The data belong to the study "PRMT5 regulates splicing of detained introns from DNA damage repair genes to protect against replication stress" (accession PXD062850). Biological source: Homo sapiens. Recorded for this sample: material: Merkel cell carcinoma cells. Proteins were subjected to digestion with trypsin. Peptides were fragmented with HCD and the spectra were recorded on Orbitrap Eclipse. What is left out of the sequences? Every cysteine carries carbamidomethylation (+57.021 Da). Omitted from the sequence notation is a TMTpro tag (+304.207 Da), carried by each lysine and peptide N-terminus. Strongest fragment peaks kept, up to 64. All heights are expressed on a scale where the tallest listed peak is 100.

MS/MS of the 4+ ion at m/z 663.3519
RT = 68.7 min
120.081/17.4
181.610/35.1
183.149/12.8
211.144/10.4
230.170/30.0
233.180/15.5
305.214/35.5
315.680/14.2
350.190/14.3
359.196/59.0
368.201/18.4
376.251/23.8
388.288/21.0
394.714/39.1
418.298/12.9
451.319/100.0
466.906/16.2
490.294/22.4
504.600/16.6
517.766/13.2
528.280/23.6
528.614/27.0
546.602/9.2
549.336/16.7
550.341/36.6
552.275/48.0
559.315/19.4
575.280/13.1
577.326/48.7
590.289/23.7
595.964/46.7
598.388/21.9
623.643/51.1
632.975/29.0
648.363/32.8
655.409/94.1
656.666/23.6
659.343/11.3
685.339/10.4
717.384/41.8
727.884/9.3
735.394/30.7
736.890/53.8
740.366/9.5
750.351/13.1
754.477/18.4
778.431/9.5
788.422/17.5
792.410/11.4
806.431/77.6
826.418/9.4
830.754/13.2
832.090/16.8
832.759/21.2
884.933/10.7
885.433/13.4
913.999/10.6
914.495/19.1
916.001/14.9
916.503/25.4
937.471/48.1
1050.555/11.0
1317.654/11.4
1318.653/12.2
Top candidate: AGGSASAMLQPLLDNQVGFK and a calcium ion in place of two protons (+37.947 Da), position not fixed by the fragments
Estimated confidence: highly likely
Neutral mass: 2649.378 Da
Annotation:
120.081/17.4 "imm. F"
181.610/35.1 "?"
183.149/12.8 "internal PL-CO"
211.144/10.4 "internal PL"
230.170/30.0 "?"
233.180/15.5 "?"
305.214/35.5 "cleaved tag"
315.680/14.2 "?"
350.190/14.3 "?"
359.196/59.0 "?"
368.201/18.4 "?"
376.251/23.8 "b1"
388.288/21.0 "?"
394.714/39.1 "?"
418.298/12.9 "?"
451.319/100.0 "y1"
466.906/16.2 "?"
490.294/22.4 "b3"
504.600/16.6 "?"
517.766/13.2 "?"
528.280/23.6 "?"
528.614/27.0 "?"
546.602/9.2 "?"
549.336/16.7 "?"
550.341/36.6 "?"
552.275/48.0 "?"
559.315/19.4 "b4-H2O"
575.280/13.1 "y7 2+"
577.326/48.7 "b4"
590.289/23.7 "?"
595.964/46.7 "?"
598.388/21.9 "y2"
623.643/51.1 "?"
632.975/29.0 "?"
648.363/32.8 "b5"
655.409/94.1 "y3"
656.666/23.6 "?"
659.343/11.3 "?"
685.339/10.4 "?"
717.384/41.8 "b6-H2O"
727.884/9.3 "y10-H2O 2+"
735.394/30.7 "b6"
736.890/53.8 "y10 2+"
740.366/9.5 "?"
750.351/13.1 "?"
754.477/18.4 "y4"
778.431/9.5 "?"
788.422/17.5 "b7-H2O"
792.410/11.4 "y11-NH3 2+"
806.431/77.6 "b7"
826.418/9.4 "?"
830.754/13.2 "?"
832.090/16.8 "?"
832.759/21.2 "?"
884.933/10.7 "?"
885.433/13.4 "?"
913.999/10.6 "?"
914.495/19.1 "?"
916.001/14.9 "?"
916.503/25.4 "?"
937.471/48.1 "b8"
1050.555/11.0 "b9"
1317.654/11.4 "?"
1318.653/12.2 "?"